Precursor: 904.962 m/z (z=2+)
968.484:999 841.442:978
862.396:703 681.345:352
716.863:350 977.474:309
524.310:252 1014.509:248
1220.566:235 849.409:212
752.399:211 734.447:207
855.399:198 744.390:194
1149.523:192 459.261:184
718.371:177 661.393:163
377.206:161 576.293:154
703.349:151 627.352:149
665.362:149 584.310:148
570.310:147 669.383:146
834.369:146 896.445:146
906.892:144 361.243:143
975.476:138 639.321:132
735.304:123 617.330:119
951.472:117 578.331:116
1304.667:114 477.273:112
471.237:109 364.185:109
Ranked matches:
* WHTLTSELPPAAGALSSA, probability 0.90
PTMs: none
Chemical formula: C81H125N21O26
Monoisotopic mass: 1807.9105 Da
Explained intensity: 41%
Bonds covered: 8 of 17
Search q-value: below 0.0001
Residues whose order the peaks leave open: W1-T5, S6-E7, P10-A11, L15-A18
Fragment assignments: 968.484 b8, 841.442 y10, 681.345 b13++, 716.863 b14++, 855.399 b7, 744.390 y9, 377.206 y4, 576.293 y7, 896.445 prec-NH3++, 639.321 b5, 1304.667 b12

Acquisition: Sample: Homo sapiens. The sample: material: cerebral cortex; clinical group: chronic traumatic encephalopathy; extract: sarkosyl-insoluble fraction. For digestion, trypsin was used. Instrument | timsTOF Pro.